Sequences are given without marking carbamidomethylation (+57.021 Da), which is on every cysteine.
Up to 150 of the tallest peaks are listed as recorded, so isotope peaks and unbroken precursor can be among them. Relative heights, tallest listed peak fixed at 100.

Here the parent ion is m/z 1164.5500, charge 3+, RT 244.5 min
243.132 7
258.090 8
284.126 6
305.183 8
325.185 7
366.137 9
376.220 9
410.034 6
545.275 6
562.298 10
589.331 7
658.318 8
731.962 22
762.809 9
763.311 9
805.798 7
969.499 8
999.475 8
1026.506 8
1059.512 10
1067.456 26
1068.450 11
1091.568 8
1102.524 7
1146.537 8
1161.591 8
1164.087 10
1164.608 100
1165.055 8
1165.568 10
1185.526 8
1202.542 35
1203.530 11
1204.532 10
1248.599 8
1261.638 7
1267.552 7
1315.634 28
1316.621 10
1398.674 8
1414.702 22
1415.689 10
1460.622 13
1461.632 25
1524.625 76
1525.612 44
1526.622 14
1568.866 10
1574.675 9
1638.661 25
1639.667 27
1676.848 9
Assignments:
y3 305.183
y4 376.220
y5 562.298
y9 1067.456
y11 1267.552
y13 1524.625
y13(2+) 762.809
y14 1638.661
b11 1202.542
b12 1315.634
b13 1414.702
y5-NH3 545.275
y13-CH4SO 1460.622
y14-CH4SO 1574.675
b9-NH3 999.475
b11-NH3 1185.526
internal PC 258.090
y13(2+) isotope 763.311
y9 isotope 1068.450
y14 isotope 1639.667
Putative peptide: FALNNPEMVEGLVLINVNPCAEGWM(ox)DWAASK, 90%
Formula: C155H235N39O47S3; Calculated mass: 3490.6360 Da; Matched intensity: 45%; Source protein: Protein NDRG1 (NDRG1, Q92597); Protein positions: 149-179; Protein's organism: Homo sapiens; Residues the ladder does not order: F1-G11, L14-V17, P19-C20, A21-E22, G23-D26, A29-K31

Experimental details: Biological source: Homo sapiens. Sample details: strain: OVISE; material: cultured cells; genotype: ARID1A mutant with tet-inducible wild-type ARID1A; treatment: doxycycline (ARID1A induction); dose: 1 µg/ml; time: 96 h; medium: RPMI 1640 with 10% fetal calf serum. Proteins were subjected to digestion with trypsin. Fragmented using HCD.